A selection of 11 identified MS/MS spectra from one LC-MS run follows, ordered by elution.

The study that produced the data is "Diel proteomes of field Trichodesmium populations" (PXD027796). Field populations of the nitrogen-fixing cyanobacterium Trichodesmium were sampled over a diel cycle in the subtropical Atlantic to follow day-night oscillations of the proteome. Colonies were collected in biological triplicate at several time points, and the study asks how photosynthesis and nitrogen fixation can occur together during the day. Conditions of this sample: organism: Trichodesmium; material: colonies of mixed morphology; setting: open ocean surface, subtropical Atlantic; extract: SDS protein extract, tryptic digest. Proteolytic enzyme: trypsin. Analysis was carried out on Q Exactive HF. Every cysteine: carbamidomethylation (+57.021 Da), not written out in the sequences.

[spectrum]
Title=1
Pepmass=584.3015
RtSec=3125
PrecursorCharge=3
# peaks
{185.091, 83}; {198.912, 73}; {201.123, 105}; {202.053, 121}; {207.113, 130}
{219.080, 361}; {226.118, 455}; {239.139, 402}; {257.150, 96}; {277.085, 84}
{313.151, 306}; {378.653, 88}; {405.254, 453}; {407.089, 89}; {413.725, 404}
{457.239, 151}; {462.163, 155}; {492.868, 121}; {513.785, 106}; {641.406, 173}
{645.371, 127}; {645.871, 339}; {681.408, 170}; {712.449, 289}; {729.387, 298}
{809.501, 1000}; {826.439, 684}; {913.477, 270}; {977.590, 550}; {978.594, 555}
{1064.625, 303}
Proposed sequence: AM[Oxidation]ENPQSPAPAIRPQK, probability 90%
Ion assignments: 641.406 y5; 712.449 y6; 809.501 y7; 405.254 y7 2+; 977.590 y9; 1064.625 y10; 645.371 y12 2+; 219.080 b2; 462.163 b4; 313.151 internal PQS; 978.594 y9 isotope

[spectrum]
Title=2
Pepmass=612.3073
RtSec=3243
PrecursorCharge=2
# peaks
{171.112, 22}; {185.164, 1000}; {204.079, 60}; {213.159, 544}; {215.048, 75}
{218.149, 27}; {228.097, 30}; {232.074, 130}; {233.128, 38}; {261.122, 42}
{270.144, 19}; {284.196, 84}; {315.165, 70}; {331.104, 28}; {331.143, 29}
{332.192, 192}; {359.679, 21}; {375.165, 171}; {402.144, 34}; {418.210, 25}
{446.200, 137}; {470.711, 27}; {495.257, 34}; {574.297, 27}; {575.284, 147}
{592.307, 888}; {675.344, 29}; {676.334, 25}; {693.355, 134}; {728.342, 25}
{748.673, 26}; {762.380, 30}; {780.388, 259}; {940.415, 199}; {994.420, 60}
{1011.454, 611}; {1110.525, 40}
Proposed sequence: IVACSTPYNAK, probability 99%
Ion assignments: 218.149 y2; 332.192 y3; 495.257 y4; 592.307 y5; 693.355 y6; 780.388 y7; 940.415 y8; 470.711 y8 2+; 1011.454 y9; 1110.525 y10; 213.159 b2; 284.196 b3; 315.165 y3-NH3; 575.284 y5-NH3; 675.344 y6-H2O; 676.334 y6-NH3; 762.380 y7-H2O; 994.420 y9-NH3; 185.164 a2; 171.112 internal VA; 204.079 internal AC-CO; 232.074 internal AC; 233.128 internal PY-CO; 261.122 internal PY; 331.143 internal VAC; 375.165 internal PYN; 446.200 internal PYNA

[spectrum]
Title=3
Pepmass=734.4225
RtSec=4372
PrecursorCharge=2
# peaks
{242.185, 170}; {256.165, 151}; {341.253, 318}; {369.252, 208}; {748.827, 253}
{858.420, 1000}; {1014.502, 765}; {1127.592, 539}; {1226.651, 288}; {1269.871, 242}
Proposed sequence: IKVIGVGGGGGNAVNR, probability 90%
Ion assignments: 858.420 y10; 1014.502 y12; 1127.592 y13; 1226.651 y14; 242.185 b2; 341.253 b3

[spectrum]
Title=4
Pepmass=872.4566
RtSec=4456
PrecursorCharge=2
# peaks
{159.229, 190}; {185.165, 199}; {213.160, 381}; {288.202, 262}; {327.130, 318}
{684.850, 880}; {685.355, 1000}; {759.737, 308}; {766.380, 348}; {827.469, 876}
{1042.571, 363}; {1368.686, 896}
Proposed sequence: VLYPNDNTPQGKELR, probability 90%
Ion assignments: 288.202 y2; 827.469 y7; 1042.571 y9; 1368.686 y12; 684.850 y12 2+; 766.380 y13 2+; 213.160 b2; 185.165 a2; 327.130 internal PND; 685.355 y12 2+ isotope

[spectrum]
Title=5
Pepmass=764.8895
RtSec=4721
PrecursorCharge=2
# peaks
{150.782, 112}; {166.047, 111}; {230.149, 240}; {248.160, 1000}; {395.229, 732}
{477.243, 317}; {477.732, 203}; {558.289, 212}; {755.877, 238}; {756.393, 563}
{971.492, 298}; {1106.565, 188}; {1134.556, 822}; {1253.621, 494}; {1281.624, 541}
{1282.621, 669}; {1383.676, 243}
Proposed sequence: TQRELQNTYFTK, probability 90%
Ion assignments: 248.160 y2; 395.229 y3; 558.289 y4; 756.393 b6; 971.492 b8; 1134.556 b9; 1281.624 b10; 230.149 y2-H2O; 477.243 b8-H2O 2+; 477.732 b8-NH3 2+; 1106.565 a9; 1253.621 a10; 1282.621 b10 isotope

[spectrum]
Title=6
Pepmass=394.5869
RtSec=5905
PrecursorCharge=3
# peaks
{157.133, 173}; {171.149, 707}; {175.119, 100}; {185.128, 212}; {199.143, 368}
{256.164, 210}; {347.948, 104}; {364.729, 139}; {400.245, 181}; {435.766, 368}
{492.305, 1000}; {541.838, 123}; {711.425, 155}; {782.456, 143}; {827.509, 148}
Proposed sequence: VVLAAALVNRR, probability 99%
Ion assignments: 175.119 y1; 364.729 y6 2+; 400.245 y7 2+; 435.766 y8 2+; 492.305 y9 2+; 541.838 y10 2+; 199.143 b2; 711.425 y6-NH3; 782.456 y7-NH3; 171.149 a2; 157.133 internal LA-CO; 185.128 internal LA; 256.164 internal LAA

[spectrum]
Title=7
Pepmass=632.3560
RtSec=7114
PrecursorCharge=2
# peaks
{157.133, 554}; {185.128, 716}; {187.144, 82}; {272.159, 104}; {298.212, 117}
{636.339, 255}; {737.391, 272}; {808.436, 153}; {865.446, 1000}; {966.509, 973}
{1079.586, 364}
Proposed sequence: IAITGATGFVGTR, probability 99%
Ion assignments: 636.339 y6; 737.391 y7; 808.436 y8; 865.446 y9; 966.509 y10; 1079.586 y11; 185.128 b2; 298.212 b3; 157.133 a2; 272.159 internal ITG

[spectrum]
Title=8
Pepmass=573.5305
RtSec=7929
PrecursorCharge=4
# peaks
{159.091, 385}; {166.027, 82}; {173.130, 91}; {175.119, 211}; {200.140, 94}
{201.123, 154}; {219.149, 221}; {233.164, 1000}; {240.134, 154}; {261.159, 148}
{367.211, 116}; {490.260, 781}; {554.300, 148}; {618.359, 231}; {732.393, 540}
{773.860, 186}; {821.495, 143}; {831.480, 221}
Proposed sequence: LFVEEKCYDEFVNKSVER, probability 90%
Ion assignments: 175.119 y1; 490.260 y4; 618.359 y5; 732.393 y6; 831.480 y7; 554.300 y9 2+; 261.159 b2; 233.164 a2

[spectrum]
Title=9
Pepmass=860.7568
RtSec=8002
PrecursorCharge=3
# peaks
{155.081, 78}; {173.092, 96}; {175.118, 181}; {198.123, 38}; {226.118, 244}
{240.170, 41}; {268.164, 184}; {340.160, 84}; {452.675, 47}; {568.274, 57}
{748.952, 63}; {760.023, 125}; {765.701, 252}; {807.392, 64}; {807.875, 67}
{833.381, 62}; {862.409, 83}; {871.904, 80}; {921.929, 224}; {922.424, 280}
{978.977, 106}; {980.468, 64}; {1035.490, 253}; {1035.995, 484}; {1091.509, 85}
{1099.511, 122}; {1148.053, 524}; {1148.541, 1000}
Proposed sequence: ATLPQNLTQAQRDYFGAHTYER, probability 90%
Ion assignments: 175.118 y1; 568.274 y4; 833.381 y7; 980.468 y8; 807.392 y13 2+; 921.929 y15 2+; 1035.490 y17 2+; 1099.511 y18 2+; 1148.053 y19 2+; 765.701 y19 3+; 173.092 b2; 862.409 y14-H2O 2+; 155.081 b2-H2O; 268.164 b3-H2O; 340.160 internal PQN; 922.424 y15 2+ isotope; 1035.995 y17 2+ isotope

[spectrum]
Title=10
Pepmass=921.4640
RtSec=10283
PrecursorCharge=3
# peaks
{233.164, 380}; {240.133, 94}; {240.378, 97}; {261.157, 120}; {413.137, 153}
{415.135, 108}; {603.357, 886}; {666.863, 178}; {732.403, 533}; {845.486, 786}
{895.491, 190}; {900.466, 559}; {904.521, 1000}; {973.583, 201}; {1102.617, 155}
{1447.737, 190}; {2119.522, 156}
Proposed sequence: IFM[Oxidation]GSM[Oxidation]HGPLLVDTEEKLEPIFAR, probability 90%
Ion assignments: 603.357 y5; 732.403 y6; 845.486 y7; 973.583 y8; 1102.617 y9; 666.863 y11 2+; 1447.737 y12; 261.157 b2; 233.164 a2

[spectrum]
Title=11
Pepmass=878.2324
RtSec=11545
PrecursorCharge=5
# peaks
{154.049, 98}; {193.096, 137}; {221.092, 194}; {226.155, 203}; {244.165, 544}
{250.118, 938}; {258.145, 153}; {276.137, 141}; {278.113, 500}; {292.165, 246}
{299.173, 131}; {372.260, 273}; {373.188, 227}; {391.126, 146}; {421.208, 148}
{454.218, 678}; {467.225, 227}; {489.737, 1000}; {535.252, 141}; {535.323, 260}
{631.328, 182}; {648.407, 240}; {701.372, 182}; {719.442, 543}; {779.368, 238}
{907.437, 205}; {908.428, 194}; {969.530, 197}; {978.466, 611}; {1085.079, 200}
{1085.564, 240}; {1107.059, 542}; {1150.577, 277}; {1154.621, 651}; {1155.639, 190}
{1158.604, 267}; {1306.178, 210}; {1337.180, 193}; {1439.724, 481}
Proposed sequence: NYKEPFQAVSSSM[Oxidation]TEDAAVFGGLKNM[Oxidation]IDGLANSYALYKPK, probability 90%
Ion assignments: 244.165 y2; 372.260 y3; 535.323 y4; 648.407 y5; 719.442 y6; 1154.621 y10; 1085.079 y20 2+; 1158.604 y21 2+; 278.113 b2; 535.252 b4; 779.368 b6; 907.437 b7; 454.218 b7 2+; 978.466 b8; 489.737 b8 2+; 226.155 y2-H2O; 250.118 a2; 258.145 internal KE; 292.165 internal YK; 299.173 internal QAV; 373.188 internal PFQ; 421.208 internal YKE